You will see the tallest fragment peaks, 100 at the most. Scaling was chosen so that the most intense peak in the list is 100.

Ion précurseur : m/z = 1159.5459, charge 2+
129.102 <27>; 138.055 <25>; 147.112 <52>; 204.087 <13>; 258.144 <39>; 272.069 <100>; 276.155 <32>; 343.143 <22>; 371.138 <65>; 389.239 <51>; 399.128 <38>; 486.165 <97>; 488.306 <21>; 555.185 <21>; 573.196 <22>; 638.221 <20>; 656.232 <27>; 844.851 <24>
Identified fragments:
ion	m/z
y1	147.112
y2	276.155
y3	389.239
y4	488.306
b2	272.069
b3	371.138
b4	486.165
b5	573.196
b15++	844.851
y1-H2O	129.102
y2-H2O	258.144
b5-H2O	555.185
b6-H2O	656.232
a3	343.143
Interpretation: (pyro)-QC(cam)VDSTLTDEDKQNAAAVIEK
Probability: 90%
Theoretical neutral mass: 2317.0744 Da
Precursor mass error: +1.2 ppm
Intensity explained: 86%
Backbone bonds with an ion: 9 of 20
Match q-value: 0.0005
Neutral mass: 2317.077 Da
Order not shown by the fragments: Q1-C2, T6-A15

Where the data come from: Taxon: Rattus norvegicus. Conditions of this sample: method: nanoLC-MS/MS, data-dependent acquisition, label-free. Digestion protease: trypsin.